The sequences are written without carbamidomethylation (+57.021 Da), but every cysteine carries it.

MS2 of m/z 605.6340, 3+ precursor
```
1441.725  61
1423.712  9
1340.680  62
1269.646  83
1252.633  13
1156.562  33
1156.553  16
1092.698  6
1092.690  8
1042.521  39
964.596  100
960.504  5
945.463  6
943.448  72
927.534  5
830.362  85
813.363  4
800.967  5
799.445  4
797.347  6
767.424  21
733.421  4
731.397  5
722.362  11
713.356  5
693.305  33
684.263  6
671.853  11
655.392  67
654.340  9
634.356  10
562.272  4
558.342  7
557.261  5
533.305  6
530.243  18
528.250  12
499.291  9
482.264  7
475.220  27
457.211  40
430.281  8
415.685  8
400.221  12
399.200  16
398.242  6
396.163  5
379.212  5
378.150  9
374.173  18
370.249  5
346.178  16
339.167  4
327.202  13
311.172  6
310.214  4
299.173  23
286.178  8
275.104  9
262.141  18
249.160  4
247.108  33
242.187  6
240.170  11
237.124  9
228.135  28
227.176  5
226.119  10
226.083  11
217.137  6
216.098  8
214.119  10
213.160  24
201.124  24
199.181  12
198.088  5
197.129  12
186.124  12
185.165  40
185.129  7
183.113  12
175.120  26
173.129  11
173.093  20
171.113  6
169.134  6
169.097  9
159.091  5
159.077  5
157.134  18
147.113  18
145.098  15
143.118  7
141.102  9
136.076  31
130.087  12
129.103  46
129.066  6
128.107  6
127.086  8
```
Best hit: [Gln->pyro-Glu]-QYVTALNVIHYMHDK
Match probability: 99%
Other candidates: -
PTMs: cyclisation to pyroglutamate on the N-terminus
Molecular formula: C83H123N21O23S
Precursor error: -1.1 ppm
Cleavages seen: 13 of 14
Neutral mass: 1813.880 Da
Order taken from the database: Q1-Y2
Labelled peaks:
ion	m/z
y1	147.113
y2	262.141
y3	399.200
y4	530.243
y5	693.305
y6	830.362
y6 2+	415.685
y7	943.448
y8	1042.521
y9	1156.553
y10	1269.646
y11	1340.680
y12	1441.725
b2	275.104
b3	374.173
b4	475.220
y1-H2O	129.103
y1-NH3	130.087
y12-H2O	1423.712
b4-H2O	457.211
b5-H2O	528.250
a2	247.108
a3	346.178
int TA-CO	145.098
int AL-CO	157.134
int TA	173.093
int VT-CO	173.129
int VT-H2O	183.113
int AL	185.129
int VI-CO	185.165
int NV-CO	186.124
int VT	201.124
int VI	213.160
int NV	214.119
int LN	228.135
int TAL	286.178
int ALN	299.173
int LNV	327.202
int ALNV	398.242
int TALN	400.221
imm. Y	136.076

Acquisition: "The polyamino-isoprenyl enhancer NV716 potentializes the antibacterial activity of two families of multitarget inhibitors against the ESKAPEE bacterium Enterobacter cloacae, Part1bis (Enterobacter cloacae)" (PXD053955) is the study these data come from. The biological material was derived from Enterobacter cloacae. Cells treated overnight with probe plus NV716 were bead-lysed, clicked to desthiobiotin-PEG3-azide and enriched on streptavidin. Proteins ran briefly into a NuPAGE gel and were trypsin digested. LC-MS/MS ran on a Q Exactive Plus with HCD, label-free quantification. Conditions of this sample: strain: ATCC 23355; material: cell lysate; extract: streptavidin enrichment of click-labelled proteins. Proteolysis was carried out with trypsin. For these measurements the instrument was Q Exactive Plus. Charge deconvolution was applied to those fragments whose charge was readable.